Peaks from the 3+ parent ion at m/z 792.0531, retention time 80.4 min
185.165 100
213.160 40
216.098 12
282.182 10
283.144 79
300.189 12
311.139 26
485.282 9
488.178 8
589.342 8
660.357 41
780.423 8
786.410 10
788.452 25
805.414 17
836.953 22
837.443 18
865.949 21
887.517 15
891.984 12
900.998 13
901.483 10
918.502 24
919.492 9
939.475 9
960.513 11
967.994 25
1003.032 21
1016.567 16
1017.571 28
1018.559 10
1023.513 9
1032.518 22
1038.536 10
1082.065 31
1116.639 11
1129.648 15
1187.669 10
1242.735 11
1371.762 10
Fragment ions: 589.342 -> y5, 805.414 -> y7 +TD, 918.502 -> y8 +I, 1017.571 -> y9 +V, 1116.639 -> y10 +V, 1187.669 -> y11 +A, 837.443 -> y15^2+, 865.949 -> y16^2+ +G, 939.475 -> y17^2+ +F, 967.994 -> y18^2+ +G, 1032.518 -> y19^2+ +E, 311.139 -> b2 +YF, 901.483 -> y8-NH3, 1023.513 -> y19-H2O^2+, 283.144 -> a2
Proposed peptide: YFEGFGDIEEAVVITDRQTGK
Posterior probability: 99%
Modified residues: none; Formula: C106H160N26O36; Calculated monoisotopic mass: 2373.1489 Da; Matched intensity: 40%; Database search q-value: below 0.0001; From protein: RNA-binding protein 38 (RBM38, Q9H0Z9); Taxon: Homo sapiens
Probable second peptide in the scan: LVSAGFQTAEELLEVKPSELSK, charge 3, m/z 792.43; its peaks: 213.160 -> b2, 660.357 -> y6, 788.452 -> y7, 887.517 -> y8, 1016.567 -> y9, 1129.648 -> y10, 1242.735 -> y11

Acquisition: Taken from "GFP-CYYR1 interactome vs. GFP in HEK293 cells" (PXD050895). The analysed material came from Homo sapiens. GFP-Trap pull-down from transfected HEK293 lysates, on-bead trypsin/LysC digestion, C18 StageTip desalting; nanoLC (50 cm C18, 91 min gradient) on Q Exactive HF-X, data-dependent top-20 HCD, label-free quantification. Sample details: strain: HEK293; material: cell lysate; extract: GFP-Trap affinity pull-down. Proteolytic enzyme: trypsin. Which instrument and fragmentation? Q Exactive HF-X and HCD.